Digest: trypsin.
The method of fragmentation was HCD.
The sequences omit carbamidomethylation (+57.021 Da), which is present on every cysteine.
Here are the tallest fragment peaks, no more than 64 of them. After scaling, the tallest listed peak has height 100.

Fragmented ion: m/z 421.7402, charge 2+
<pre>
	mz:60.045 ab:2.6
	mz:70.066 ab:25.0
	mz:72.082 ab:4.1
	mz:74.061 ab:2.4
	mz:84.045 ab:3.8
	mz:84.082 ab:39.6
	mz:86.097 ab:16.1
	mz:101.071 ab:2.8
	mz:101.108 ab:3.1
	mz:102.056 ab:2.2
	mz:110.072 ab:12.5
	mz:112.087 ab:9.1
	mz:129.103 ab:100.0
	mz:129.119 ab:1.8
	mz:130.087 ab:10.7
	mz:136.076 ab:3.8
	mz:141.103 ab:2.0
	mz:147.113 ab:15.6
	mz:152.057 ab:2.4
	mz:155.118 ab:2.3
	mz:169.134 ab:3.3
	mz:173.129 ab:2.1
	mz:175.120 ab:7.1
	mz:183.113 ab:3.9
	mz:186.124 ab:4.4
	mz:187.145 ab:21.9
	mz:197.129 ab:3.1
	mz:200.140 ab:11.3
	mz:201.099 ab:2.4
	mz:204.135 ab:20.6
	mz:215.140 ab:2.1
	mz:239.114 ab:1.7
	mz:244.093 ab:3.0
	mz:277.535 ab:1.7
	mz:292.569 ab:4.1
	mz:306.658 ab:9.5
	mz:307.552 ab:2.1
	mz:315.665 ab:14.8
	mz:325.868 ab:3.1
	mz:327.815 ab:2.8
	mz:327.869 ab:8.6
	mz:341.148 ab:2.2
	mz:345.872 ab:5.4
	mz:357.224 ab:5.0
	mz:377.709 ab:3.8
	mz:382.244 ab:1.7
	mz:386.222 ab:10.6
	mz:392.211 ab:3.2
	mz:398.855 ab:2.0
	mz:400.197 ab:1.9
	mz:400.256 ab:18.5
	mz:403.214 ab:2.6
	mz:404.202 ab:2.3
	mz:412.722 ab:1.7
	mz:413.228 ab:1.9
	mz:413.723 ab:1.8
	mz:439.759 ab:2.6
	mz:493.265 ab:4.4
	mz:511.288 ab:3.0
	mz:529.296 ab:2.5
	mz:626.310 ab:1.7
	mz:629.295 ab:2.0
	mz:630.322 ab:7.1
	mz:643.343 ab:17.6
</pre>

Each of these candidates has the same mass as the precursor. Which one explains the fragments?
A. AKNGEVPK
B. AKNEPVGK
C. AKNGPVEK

B
b and y ions with a match: 5 for A, 7 for B and 5 for C.

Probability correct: 99%
Matched peaks: imm(P) 70.066 | imm(V) 72.082 | imm(E-H2O) 84.045 | imm(K-NH3) 84.082 | imm(K) 101.108 | imm(E) 102.056 | y1-H2O 129.103 | y1-NH3 130.087 | y1 147.113 | b2-NH3 183.113 | y2-H2O 186.124 | b2 200.140 | y2 204.135 | internal NEP 341.148 | y7-NH3++ 377.709 | y4-H2O 382.244 | y7++ 386.222 | y4 400.256 | precursor-NH3++ 413.228 | y5-H2O 511.288 | y5 529.296 | y6-NH3 626.310 | y6 643.343